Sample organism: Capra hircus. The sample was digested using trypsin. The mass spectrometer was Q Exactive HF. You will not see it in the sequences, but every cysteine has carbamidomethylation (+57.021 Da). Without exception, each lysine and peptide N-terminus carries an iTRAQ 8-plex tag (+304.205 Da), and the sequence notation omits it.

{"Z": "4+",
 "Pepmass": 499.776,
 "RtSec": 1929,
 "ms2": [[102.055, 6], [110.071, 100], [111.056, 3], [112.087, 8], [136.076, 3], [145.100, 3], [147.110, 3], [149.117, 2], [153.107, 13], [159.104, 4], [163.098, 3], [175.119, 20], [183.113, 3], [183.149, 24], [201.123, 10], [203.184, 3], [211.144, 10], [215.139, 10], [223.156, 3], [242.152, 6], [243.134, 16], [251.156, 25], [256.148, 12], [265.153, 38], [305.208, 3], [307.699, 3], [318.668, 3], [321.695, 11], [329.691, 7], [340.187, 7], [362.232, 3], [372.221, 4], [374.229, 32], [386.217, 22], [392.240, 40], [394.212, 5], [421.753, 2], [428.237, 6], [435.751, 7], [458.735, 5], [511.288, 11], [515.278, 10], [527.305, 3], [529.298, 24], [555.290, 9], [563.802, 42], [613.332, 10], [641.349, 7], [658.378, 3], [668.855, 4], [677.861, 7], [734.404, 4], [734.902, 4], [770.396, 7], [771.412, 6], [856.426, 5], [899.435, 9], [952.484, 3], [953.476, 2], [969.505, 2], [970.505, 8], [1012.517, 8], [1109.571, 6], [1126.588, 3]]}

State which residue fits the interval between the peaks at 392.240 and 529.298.
gap=137.058; residue=histidine (H); residue mass=137.059

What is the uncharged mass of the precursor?
Taking the proton mass 1.00728 off the m/z and then multiplying by 4 gives 1995.075 Da.

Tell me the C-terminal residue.
R, that is, arginine.

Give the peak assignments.
175.119 y1
658.378 y5
329.691 y5(2+)
394.212 y6(2+)
458.735 y7(2+)
515.278 y8(2+)
1126.588 y9
563.802 y9(2+)
613.332 y10(2+)
677.861 y11(2+)
734.404 y12(2+)
392.240 b1
529.298 b2
265.153 b2(2+)
321.695 b3(2+)
386.217 b4(2+)
435.751 b5(2+)
428.237 y3-NH3
527.305 y4-NH3
641.349 y5-NH3
770.396 y6-NH3
899.435 y7-NH3
1012.517 y8-NH3
1109.571 y9-NH3
555.290 y9-NH3(2+)
668.855 y11-H2O(2+)
511.288 b2-H2O
256.148 b2-H2O(2+)
183.149 internal PL-CO
211.144 internal PL
215.139 internal LE-CO
243.134 internal LE
340.187 internal PLE
102.055 E immonium
110.071 H immonium
112.087 R-NH3 immonium
734.902 y12(2+)+i

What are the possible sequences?
SHLEVPLEENVNRR
Conf.: 99%